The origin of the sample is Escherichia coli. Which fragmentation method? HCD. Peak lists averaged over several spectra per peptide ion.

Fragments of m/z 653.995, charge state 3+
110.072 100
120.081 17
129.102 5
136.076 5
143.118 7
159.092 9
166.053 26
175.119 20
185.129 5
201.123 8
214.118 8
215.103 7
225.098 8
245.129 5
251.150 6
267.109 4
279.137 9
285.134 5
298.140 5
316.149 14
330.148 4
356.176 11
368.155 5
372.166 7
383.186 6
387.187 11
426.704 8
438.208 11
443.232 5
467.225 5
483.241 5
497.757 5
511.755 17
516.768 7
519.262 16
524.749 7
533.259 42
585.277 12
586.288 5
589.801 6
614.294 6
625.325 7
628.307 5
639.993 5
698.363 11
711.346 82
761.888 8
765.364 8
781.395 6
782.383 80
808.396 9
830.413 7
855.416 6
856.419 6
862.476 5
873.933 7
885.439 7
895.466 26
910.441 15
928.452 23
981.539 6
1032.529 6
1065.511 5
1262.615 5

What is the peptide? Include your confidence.
- [+43.0058]-GISHFITEHIAPFYER, near certain

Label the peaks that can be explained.
110.072 = immonium H | 711.346 = y5 | 782.383 = y6 | 533.259 = b9 2+ | 895.466 = y7 | 928.452 = b8 | 175.119 = y1 | 120.081 = immonium F | 910.441 = b8-H2O | 585.277 = b5 | 698.363 = b6 | 438.208 = b4 | 356.176 = y5 2+ | 201.123 = internal IS | 214.118 = b2 | 225.098 = internal SH | 761.888 = y12 2+ | 873.933 = y14 2+ | 372.166 = internal SHF | 625.325 = b11 2+ | 830.413 = y13 2+ | 516.768 = y8 2+ | 251.150 = internal HI | 1032.529 = y8 | 614.294 = y4 | 781.395 = b7-H2O | 589.801 = b10 2+ | 467.225 = y3 | 185.129 = internal IA | 586.288 = b5 isotope | 1065.511 = b9 | 245.129 = internal PF | 136.076 = immonium Y | 368.155 = internal TEH | 285.134 = internal HF | 1262.615 = y10 | 267.109 = internal EH

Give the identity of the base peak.
It is immonium H at m/z 110.072: the immonium ion of histidine.

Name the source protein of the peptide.
Protein SseB (sseB, P0AFZ1), residues 228 to 243.